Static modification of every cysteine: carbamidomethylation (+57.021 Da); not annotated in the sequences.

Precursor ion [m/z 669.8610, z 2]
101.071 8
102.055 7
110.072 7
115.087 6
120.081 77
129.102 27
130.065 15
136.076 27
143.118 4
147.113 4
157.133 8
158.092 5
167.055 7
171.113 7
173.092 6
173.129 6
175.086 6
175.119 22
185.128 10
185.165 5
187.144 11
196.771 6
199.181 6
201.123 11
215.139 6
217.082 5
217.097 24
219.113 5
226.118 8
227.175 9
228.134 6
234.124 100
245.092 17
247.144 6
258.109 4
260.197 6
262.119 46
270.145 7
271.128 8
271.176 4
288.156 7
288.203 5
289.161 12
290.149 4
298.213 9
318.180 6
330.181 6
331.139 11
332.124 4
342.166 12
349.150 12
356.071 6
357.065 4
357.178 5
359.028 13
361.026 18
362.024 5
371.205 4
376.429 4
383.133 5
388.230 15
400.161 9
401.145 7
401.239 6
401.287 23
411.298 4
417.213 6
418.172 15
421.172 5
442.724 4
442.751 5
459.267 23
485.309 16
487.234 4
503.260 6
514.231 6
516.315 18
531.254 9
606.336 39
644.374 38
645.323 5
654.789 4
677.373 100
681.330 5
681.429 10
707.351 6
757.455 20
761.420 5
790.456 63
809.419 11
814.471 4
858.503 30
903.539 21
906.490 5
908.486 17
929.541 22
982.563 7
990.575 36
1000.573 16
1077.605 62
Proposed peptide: NFSSLIAFAVGGR, probability 0.99
Modifications: none
Molecular formula: C61H95N17O17
Calculated monoisotopic mass: 1337.7092 Da
Share of listed intensity explained: 57%
Cleavages seen: 10 of 12
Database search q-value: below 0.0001
Source protein: Aspartyl aminopeptidase (dnpep, A0A8C4I9X2)
Measured neutral mass: 1337.707 Da
Residues whose order the peaks leave open: N1-F2
Fragment annotation:
  677.373 y(7)
  234.124 a(2)
  120.081 F immonium
  790.456 y(8)
  1077.605 y(11)
  262.119 b(2)
  606.336 y(6)
  990.575 y(10)
  459.267 y(5)
  175.119 y(1)
  903.539 y(9)
  245.092 b(2)-NH3
  418.172 b(4)-H2O
  388.230 y(4)
  349.150 b(3)
  289.161 y(3)
  331.139 b(3)-H2O
  201.123 internal SL
  185.128 internal IA
  531.254 b(5)-H2O
  227.175 internal LI
  298.213 internal LIA
  157.133 internal IA-CO
  288.156 internal SSL
  171.113 internal AV
  270.145 internal SSL-H2O
  199.181 internal LI-CO
  228.134 internal AVG
  401.239 internal SSLI
  318.180 internal FAV
  173.129 internal SL-CO
  158.092 y(1)-NH3
  219.113 internal AF
  645.323 b(6)-NH3
  290.149 internal AFA
  332.124 b(3)-NH3
  143.118 internal AV-CO
  371.205 y(4)-NH3
Likely co-fragmented peptide: LKQEYFVVAATLQDIIR (3+), giving y(2) 288.203, y(3) 401.287, y(4) 516.315, y(5) 644.374, y(6) 757.455, b(6) 809.419, y(7) 858.503, b(7) 908.486, y(8) 929.541, y(9) 1000.573

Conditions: Material from Dicentrarchus labrax was analysed. Sample details: material: liver; time: 85 days of feeding. The protease used was trypsin. Measured on Q Exactive.